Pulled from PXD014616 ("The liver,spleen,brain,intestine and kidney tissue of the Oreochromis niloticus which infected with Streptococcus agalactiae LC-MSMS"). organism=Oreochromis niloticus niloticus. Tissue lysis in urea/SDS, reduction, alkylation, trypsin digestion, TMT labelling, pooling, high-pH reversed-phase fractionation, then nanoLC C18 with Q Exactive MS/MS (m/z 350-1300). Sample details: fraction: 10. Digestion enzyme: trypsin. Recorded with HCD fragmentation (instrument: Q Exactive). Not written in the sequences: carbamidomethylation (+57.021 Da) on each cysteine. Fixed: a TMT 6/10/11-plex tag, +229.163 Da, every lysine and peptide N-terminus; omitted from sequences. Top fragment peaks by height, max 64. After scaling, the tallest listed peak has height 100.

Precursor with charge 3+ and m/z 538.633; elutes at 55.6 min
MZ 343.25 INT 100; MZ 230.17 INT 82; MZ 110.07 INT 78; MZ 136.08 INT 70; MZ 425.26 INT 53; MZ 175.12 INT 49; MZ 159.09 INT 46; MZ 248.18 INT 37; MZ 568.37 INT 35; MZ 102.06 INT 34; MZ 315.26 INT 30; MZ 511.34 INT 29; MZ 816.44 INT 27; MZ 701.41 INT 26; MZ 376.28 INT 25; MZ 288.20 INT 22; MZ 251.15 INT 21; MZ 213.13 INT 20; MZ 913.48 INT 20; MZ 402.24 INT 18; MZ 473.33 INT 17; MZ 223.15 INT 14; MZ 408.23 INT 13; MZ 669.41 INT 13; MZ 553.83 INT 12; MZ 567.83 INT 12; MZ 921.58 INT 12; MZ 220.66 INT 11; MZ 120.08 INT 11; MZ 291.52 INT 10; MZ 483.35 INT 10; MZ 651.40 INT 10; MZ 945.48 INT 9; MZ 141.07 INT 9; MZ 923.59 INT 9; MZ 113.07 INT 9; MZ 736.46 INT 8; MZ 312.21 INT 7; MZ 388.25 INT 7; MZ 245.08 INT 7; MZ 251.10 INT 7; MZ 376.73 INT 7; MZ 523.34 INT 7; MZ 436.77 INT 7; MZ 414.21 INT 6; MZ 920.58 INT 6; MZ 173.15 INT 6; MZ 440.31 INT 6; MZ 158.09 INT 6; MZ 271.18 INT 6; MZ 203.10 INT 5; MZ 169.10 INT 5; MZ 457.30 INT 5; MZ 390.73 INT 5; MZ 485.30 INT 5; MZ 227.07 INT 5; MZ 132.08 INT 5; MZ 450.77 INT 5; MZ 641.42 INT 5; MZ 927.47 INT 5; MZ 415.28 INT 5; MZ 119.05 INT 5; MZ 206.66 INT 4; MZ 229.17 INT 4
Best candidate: LPAGTEDYIHIR
Probability: 99%
Not ruled out: none
Molecular formula: C70[13C]4H117N18[15N]O21
Intensity explained: 70%
Cleavages seen: 10 of 11
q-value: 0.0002
Source protein: Eukaryotic translation initiation factor 1B (EIF1B, A0A669E1Y2)
Position in protein: 23-34
Taxon: Oreochromis niloticus
Measured neutral mass: 1612.877 Da
Order not fixed by the main ion series: Y8-I9
Peak assignments:
- 102.06: Imm-E
- 110.07: Imm-H
- 136.08: Imm-Y
- 158.09: y1-NH3
- 169.10: PA internal
- 175.12: y1
- 213.13: y3^2
- 223.15: IH-CO internal
- 227.07: ED-H2O internal
- 230.17: tag ion
- 245.08: ED internal
- 251.15: IH internal
- 271.18: y2-NH3
- 288.20: y2
- 315.26: a1
- 343.25: b1
- 408.23: y3-NH3
- 414.21: YIH internal
- 425.26: y3
- 440.31: b2
- 483.35: a3
- 511.34: b3
- 568.37: b4
- 641.42: a5
- 651.40: b5-H2O
- 669.41: b5
- 701.41: y5
- 816.44: y6
- 913.48: b7
- 927.47: y7-H2O
- 945.48: y7